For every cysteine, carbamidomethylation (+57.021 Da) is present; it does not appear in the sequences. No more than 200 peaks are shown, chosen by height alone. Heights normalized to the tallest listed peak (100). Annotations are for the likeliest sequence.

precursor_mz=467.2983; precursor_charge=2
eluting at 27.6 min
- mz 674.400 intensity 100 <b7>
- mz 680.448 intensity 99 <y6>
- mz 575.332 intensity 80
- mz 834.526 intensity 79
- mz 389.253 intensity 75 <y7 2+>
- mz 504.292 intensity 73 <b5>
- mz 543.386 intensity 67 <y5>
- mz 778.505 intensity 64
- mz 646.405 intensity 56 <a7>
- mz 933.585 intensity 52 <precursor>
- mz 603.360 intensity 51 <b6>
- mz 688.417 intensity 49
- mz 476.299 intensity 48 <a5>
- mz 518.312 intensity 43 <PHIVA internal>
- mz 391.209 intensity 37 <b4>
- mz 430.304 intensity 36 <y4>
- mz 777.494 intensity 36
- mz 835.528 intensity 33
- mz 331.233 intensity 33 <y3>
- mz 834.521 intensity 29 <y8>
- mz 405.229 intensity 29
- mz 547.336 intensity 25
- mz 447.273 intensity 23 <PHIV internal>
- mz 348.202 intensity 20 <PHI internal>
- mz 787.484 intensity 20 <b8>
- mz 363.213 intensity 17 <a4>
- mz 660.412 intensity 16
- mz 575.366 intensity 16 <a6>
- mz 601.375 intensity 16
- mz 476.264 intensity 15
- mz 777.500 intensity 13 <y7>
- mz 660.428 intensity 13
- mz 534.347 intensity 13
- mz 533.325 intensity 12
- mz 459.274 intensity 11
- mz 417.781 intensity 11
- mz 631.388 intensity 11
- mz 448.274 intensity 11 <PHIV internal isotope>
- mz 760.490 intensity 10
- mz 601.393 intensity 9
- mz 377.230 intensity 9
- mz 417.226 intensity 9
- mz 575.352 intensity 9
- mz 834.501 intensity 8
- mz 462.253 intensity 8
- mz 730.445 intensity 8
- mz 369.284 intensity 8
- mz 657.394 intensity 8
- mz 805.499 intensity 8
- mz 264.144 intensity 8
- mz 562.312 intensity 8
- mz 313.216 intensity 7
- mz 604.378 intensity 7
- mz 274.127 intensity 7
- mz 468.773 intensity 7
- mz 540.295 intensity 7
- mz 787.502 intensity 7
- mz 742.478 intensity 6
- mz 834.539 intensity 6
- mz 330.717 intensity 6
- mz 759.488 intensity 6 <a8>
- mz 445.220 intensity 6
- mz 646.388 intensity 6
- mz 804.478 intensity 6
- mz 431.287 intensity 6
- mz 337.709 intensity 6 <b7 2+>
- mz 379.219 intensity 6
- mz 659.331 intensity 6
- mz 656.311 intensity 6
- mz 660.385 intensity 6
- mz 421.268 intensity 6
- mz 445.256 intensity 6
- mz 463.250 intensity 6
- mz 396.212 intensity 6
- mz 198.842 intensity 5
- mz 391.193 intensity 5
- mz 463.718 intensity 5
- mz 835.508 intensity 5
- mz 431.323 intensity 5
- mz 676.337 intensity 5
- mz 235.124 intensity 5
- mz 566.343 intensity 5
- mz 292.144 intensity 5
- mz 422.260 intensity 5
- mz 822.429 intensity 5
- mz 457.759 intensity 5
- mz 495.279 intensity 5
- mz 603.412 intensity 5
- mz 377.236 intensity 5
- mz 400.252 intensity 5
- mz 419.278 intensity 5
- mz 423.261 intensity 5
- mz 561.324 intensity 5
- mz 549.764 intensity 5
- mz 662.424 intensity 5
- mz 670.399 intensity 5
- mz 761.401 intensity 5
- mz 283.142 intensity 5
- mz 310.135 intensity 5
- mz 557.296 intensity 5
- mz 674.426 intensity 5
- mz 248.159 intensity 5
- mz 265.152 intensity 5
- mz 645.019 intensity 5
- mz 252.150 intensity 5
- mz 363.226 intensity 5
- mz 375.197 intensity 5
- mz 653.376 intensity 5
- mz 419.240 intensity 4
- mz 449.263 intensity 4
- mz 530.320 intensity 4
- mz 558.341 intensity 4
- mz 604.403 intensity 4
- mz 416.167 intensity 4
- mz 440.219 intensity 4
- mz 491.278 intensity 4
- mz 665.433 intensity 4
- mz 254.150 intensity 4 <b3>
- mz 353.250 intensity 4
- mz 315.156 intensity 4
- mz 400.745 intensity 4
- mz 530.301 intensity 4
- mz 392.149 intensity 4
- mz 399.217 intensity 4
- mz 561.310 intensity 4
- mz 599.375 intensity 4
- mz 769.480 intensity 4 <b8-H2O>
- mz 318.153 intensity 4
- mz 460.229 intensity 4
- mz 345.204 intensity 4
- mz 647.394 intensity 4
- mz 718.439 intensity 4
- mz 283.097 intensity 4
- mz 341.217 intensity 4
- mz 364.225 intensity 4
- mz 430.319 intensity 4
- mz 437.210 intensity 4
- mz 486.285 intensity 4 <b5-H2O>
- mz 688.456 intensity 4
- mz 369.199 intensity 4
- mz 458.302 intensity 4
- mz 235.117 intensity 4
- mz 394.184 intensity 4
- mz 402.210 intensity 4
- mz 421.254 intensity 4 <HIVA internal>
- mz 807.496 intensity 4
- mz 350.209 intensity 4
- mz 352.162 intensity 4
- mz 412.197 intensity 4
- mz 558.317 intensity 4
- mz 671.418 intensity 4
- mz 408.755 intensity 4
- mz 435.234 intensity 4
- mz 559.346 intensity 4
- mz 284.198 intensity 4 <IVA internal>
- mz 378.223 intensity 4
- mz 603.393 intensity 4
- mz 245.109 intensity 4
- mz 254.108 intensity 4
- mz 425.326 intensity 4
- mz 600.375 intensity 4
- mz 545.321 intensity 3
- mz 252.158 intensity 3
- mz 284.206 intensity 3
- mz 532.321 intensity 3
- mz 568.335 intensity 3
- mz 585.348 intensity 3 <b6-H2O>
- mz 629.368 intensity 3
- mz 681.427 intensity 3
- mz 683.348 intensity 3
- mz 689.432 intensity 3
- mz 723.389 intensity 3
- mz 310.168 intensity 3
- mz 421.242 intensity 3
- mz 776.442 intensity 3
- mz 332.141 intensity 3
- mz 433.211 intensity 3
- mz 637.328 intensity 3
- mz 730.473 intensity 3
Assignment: VGPHIVALK, 0.99
Modifications: none; Mass error: +1.4 ppm; Explained intensity: 45%; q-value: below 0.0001; Source protein: Orotate phosphoribosyltransferase (pyrE, A0A3M7L7F2); Precursor neutral mass: 932.582 Da; Residues whose order the peaks leave open: none

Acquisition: The biological source of the sample is Chryseobacterium nematophagum. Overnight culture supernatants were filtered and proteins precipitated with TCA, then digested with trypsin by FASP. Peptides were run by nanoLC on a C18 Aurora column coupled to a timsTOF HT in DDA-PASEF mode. Recorded for this sample: material: culture supernatant (secreted proteins); time: overnight culture; extract: TCA precipitation. The enzyme used for digestion was trypsin. The data come from timsTOF HT.